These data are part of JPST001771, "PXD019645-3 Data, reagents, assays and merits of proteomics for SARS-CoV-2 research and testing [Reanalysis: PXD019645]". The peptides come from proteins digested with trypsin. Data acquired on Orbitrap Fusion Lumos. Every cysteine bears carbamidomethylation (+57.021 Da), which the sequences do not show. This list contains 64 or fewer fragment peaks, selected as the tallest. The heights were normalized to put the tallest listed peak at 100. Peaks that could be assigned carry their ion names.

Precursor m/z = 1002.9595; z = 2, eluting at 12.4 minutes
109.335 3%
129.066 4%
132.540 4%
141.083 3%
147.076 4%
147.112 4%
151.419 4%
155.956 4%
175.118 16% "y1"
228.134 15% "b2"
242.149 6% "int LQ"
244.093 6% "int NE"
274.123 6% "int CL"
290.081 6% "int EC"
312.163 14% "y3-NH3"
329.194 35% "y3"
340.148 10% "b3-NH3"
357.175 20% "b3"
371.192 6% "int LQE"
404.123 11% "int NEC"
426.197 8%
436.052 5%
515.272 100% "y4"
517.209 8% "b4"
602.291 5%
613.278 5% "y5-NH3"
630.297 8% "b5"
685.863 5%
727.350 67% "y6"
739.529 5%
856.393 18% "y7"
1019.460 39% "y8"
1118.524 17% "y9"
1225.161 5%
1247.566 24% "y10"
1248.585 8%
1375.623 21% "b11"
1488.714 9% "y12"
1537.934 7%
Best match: LNECLQEVYEPDWPGR (confident)
PTMs: only the fixed ones
Precursor mass error: -0.1 ppm
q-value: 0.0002
Precursor neutral mass: 2003.904 Da
Order taken from the database: L1-N2, P14-G15